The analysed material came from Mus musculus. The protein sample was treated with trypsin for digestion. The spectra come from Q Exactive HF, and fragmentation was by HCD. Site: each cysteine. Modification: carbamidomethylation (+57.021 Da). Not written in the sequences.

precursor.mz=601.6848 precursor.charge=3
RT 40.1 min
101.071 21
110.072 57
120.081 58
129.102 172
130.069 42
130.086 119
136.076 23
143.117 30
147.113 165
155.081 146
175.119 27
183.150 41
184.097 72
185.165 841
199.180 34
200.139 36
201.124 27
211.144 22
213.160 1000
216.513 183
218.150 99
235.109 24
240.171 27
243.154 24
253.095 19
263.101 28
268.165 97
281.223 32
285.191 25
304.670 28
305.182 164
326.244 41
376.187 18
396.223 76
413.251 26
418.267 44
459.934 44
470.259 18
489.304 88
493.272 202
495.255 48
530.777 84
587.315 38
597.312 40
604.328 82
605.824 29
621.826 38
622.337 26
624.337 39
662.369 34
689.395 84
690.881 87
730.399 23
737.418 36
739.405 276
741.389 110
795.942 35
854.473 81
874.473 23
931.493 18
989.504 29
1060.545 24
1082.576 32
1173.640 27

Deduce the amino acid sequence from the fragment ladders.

The precursor's neutral mass is 1802.033 Da, given m/z 601.6848 and charge 3+.

y series, C-terminal residue first, counted from water plus a proton (19.018):
y1 147.113: +128.095 = K
y2 218.150: +71.037 = A
y3 305.182: +87.032 = S
y4 418.267: +113.085 = L/I
y5 489.304: +71.037 = A
y6 604.328: +115.024 = D
y7 741.389: +137.061 = H
y8 854.473: +113.084 = L/I
y(n) 1082.576: +228.103 = a gap consistent with D + L/I, or E + V, or M + P, or N + N
Taking the last y ion from MH+ leaves 720.46 = a gap, left open

Series: b; read from: N-terminus; start: a proton (1.007):
b2 213.160: +212.153 = a gap consistent with L/I + V
b3 326.244: +113.084 = L/I

Across the two ladders, b 326.244 to the complement of y 1082.576: 395.23 = a gap, left open

Together the steps give (212.153 Da)L(395.23 Da)(228.103 Da)LHDALSAK, with each open stretch written as its mass. L stands for leucine or isoleucine, which have the same mass.

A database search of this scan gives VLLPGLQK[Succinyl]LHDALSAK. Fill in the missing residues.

VL accounts for the 212.153 gap (calc. 212.152).
PGLQ accounts for the 395.23 gap (calc. 395.217).
K[Succinyl] accounts for the 228.103 gap (calc. 228.111).
Calculated mass 1802.030 Da; observed 1802.033 Da.

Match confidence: firm
Peak annotations:
147.11  y1 +K
218.15  y2 +A
305.18  y3 +S
418.27  y4 +L
489.30  y5 +A
604.33  y6 +D
741.39  y7 +H
854.47  y8 +L
1082.58  y9 +K[Succinyl]
605.82  y10(2+) +Q
662.37  y11(2+) +L
690.88  y12(2+) +G
739.41  y13(2+) +P
493.27  y13(3+)
795.94  y14(2+) +L
213.16  b2 +VL
326.24  b3 +L
129.10  y1-H2O
130.09  y1-NH3
200.14  y2-H2O
201.12  y2-NH3
597.31  y10-NH3(2+)
730.40  y13-H2O(2+)
185.17  a2
155.08  int PG
183.15  int LP-CO
211.14  int LP
253.10  int HD
268.17  int LPG
396.22  int PGLQ
470.26  int LQK[Succinyl]
624.34  int PGLQK[Succinyl]
737.42  int PGLQK[Succinyl]L
101.07  Q immonium
110.07  H immonium